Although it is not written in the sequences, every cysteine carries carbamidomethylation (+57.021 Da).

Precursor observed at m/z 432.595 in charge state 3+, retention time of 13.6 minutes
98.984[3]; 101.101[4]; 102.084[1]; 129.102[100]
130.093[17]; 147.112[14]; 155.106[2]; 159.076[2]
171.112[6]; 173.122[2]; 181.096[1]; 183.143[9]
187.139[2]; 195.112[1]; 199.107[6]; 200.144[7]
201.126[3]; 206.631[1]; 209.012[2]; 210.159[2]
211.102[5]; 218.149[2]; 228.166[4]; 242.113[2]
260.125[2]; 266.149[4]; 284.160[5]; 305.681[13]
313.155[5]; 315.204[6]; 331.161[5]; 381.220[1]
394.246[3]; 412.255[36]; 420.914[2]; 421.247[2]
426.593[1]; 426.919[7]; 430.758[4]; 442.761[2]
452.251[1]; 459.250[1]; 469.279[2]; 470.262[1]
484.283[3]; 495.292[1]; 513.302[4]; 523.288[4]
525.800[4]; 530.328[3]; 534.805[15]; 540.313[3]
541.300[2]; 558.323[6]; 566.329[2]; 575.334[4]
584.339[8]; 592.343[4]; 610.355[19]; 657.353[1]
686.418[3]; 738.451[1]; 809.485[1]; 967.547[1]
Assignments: 147.112 = y1, 218.149 = y2, 315.204 = y3, 412.255 = y4, 206.631 = y4++, 513.302 = y5, 610.355 = y6, 305.681 = y6++, 738.451 = y7, 809.485 = y8, 967.547 = y10, 484.283 = y10++, 534.805 = y11++, 584.339 = y12++, 558.323 = b6, 686.418 = b7, 442.761 = b9++, 575.334 = b12++, 129.102 = y1-H2O, 201.126 = y2-NH3, 394.246 = y4-H2O, 495.292 = y5-H2O, 592.343 = y6-H2O, 525.800 = y11-H2O++, 210.159 = b2-H2O, 469.279 = b5-H2O, 470.262 = b5-NH3, 540.313 = b6-H2O, 541.300 = b6-NH3, 566.329 = b12-H2O++, 530.328 = a6, 426.593 = precursor-H2O+++, 426.919 = precursor-NH3+++, 159.076 = internal TG, 171.112 = internal PT-CO, 181.096 = internal PT-H2O, 195.112 = internal PP, 199.107 = internal PT, 242.113 = internal TGT-H2O, 260.125 = internal TGT, 266.149 = internal PPA, 331.161 = internal TGTA
Plausible peptides:
1. KVTGTAKPTPPAK (very strong)
Modifications: none
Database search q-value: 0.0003
Measured neutral mass: 1294.763 Da
Order taken from the database: G4-T5

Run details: Species sampled: Musa AAB Group. Experimental condition: material: fruit pulp; extract: phenol extraction, ammonium acetate precipitation, tryptic digest. The digesting enzyme was trypsin. Acquisition instrument: Q Exactive.